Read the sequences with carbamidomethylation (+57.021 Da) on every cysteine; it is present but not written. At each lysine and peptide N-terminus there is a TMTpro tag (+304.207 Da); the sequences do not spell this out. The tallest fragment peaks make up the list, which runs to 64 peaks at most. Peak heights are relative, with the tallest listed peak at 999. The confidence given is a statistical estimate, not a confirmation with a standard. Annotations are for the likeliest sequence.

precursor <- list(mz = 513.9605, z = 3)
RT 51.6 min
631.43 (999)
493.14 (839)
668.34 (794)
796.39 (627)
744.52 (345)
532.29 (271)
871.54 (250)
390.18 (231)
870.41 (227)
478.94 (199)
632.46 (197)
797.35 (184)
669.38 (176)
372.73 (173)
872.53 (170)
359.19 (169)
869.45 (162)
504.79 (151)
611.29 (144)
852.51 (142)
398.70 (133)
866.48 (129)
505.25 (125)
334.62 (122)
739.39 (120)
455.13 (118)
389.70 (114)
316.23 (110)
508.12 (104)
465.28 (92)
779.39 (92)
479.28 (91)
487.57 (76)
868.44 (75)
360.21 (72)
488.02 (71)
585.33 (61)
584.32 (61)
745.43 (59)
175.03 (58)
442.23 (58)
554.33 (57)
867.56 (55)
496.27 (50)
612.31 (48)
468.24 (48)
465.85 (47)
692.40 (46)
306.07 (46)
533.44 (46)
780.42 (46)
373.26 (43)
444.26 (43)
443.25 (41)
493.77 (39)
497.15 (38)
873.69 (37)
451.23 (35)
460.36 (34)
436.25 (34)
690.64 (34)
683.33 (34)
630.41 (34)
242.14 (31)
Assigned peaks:
y1 175.03
y5 554.33
y6 611.29
y6^2+ 306.07
y7 668.34
y7^2+ 334.62
y8 796.39
y8^2+ 398.70
y9^2+ 455.13
y10^2+ 504.79
b2 532.29
b3 631.43
b3^2+ 316.23
b4 744.52
b6^2+ 465.28
b7^2+ 493.77
b11^2+ 683.33
y4-18 479.28
y8-17 779.39
p-18^3+ 508.12
b2 M+1 533.44
y6 M+1 612.31
b3 M+1 632.46
y7 M+1 669.38
b4 M+1 745.43
y8-17 M+1 780.42
y8 M+1 797.35
Interpretation: LNVIQGGGHNAR - 99%
Mods: only the fixed ones | Mass error: -0.4 ppm | Cleavages seen: 7 of 11 | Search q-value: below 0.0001 | Source protein: Esterase (KY5_4640c, A0A291QDL6) | Protein's organism: Streptomyces formicae | Observed mass: 1538.860 Da | Order not fixed by the main ion series: L1-N2, G8-A11

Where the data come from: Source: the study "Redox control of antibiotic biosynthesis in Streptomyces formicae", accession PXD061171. The sample comes from Streptomyces formicae. Recorded for this sample: material: whole-cell biomass; medium: SFM agar; time: 5 days growth. Proteins were cut into peptides with trypsin. How were the spectra acquired? On Orbitrap Eclipse, using CID. Fragments were measured at unit resolution, so match them within 0.5 m/z.